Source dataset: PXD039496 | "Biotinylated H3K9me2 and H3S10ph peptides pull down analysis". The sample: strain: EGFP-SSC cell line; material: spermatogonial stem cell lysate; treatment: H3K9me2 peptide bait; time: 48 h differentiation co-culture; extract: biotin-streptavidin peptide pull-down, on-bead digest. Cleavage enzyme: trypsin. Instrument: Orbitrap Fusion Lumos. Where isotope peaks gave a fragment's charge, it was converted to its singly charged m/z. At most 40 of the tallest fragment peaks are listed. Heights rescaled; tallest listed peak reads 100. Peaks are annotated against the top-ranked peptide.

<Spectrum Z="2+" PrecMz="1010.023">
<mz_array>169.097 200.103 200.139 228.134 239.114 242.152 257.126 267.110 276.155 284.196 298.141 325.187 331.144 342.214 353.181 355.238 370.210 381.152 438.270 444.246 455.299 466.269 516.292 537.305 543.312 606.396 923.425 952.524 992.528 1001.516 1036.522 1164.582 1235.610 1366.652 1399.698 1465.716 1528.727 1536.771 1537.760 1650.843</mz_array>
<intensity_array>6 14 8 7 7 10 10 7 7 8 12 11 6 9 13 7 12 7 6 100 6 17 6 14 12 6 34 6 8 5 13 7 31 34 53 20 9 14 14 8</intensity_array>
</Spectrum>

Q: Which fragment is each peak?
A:
* 276.16 = y2
* 444.25 = y4
* 543.31 = y5
* 923.43 = y8
* 1036.52 = y9
* 1164.58 = y10
* 1235.61 = y11
* 1366.65 = y12
* 1465.72 = y13
* 1536.77 = y14
* 200.10 = b2
* 257.13 = b3
* 370.21 = b4
* 239.11 = b3-18
* 353.18 = b4-17
* 466.27 = b5-17
* 537.31 = b6-17
* 342.21 = a4
* 1001.52 = precursor-17(2+)
* 169.10 = internal-PA
* 242.15 = internal-QL
* 284.20 = internal-GLL
* 298.14 = internal-PAE
* 331.14 = internal-MAQ

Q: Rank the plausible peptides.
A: QAGLLAVMAQLGC[Carbamidomethyl]YVPAEK
Assignment confidence: 0.99

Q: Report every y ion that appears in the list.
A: y2, y4, y5, y8, y9, y10, y11, y12, y13 and y14.

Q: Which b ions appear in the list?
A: b2, b3 and b4.

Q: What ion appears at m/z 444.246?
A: What appears at m/z 444.246 is y4, namely the last 4 residues (PAEK), charge 1+.